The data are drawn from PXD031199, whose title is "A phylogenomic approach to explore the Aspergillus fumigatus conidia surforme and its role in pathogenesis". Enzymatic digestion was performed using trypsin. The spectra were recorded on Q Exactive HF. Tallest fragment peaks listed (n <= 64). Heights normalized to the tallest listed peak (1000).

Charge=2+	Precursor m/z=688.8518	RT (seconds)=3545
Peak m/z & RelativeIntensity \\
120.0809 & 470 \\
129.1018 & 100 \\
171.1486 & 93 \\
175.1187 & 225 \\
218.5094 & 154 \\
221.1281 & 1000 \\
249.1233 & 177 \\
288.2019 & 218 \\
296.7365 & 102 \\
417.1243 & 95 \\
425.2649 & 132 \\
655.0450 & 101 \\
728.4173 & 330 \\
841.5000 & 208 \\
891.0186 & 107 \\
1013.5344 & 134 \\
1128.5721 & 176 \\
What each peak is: y1 (175.1187), y2 (288.2019), y3 (425.2649), y6 (728.4173), y7 (841.5000), y9 (1013.5344), y10 (1128.5721), b2 (249.1233), a2 (221.1281), imm. F (120.0809)
Possible peptides:
1) TFDGDIGFVHLR (near certain)
Chemical formula: C63H93N17O18; Theoretical neutral mass: 1375.6884 Da; Share of listed intensity explained: 80%; Bonds covered: 7 of 11; Protein: SnoaL-like domain-containing protein (NFIA_106720, A1CX32); Position in protein: 112-123; Observed mass: 1375.689 Da; Stretches of unproven order: T1-F2, G4-D5, G7-V9